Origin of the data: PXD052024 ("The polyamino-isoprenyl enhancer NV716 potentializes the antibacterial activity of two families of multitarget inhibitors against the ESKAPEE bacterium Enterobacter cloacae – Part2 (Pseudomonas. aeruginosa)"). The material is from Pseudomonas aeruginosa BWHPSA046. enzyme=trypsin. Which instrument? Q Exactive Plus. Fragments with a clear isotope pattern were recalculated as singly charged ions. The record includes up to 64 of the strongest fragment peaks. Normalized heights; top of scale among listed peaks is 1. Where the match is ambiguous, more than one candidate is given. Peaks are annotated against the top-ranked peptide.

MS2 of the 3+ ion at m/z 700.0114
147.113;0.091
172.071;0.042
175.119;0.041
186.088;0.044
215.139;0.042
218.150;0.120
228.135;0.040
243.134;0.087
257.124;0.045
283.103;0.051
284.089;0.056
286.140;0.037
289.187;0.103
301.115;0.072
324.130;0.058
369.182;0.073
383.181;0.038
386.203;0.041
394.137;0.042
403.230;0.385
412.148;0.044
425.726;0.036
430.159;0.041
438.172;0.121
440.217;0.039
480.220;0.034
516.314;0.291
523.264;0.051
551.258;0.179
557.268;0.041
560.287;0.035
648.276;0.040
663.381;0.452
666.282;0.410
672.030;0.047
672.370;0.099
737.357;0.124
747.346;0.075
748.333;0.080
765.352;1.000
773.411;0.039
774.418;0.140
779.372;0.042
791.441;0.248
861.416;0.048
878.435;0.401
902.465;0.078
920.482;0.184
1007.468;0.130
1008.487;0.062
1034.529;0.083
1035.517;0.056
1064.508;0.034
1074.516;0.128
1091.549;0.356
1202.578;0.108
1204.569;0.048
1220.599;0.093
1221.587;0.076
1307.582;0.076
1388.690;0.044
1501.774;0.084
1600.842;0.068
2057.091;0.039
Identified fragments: none made
First choice: unidentified